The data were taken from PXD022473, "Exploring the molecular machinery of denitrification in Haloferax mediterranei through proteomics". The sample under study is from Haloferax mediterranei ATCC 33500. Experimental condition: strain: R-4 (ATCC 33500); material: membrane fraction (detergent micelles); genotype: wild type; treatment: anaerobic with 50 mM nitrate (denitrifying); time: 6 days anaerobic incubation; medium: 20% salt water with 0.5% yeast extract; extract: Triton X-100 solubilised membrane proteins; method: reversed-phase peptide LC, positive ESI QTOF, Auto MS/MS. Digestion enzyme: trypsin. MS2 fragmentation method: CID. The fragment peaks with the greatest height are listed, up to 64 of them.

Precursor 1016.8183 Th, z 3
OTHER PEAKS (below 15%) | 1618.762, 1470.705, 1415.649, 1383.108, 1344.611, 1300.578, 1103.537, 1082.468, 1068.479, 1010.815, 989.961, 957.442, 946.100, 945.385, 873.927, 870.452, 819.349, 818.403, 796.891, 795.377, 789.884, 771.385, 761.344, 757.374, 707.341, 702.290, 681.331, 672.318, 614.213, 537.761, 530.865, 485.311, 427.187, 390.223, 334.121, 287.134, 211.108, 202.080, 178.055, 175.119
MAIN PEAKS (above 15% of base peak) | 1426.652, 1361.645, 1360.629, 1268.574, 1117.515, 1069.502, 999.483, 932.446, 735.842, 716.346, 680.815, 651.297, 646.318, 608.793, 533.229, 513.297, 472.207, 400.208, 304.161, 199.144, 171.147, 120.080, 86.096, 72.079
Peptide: VVSNLEDIEADDLGFAGSVGQK[Carbamyl]DIGGDER [low]
Observed mass: 3047.433 Da
Annotation:
mz,ion
120.080,Imm-F
533.229,y5
171.147,a2
86.096,Imm-L/I
304.161,y2
1117.515,y10
72.079,Imm-V
646.318,y6
680.815,y13^2
608.793,y11^2
1361.645,y13 isotope
716.346,y14^2
199.144,b2
1360.629,y13
1268.574,y24^2
513.297,b5
999.483,b9
932.446,y8
472.207,int(NLED)
1010.815,parent-H2O^3
1300.578,b12
870.452,b8
789.884,y15^2
818.403,y16^2
761.344,y7
672.318,y13-NH3^2
757.374,b7
707.341,y14-H2O^2
175.119,y1
1470.705,b14
485.311,a5
1618.762,y16-NH3
989.961,y19^2
287.134,y2-NH3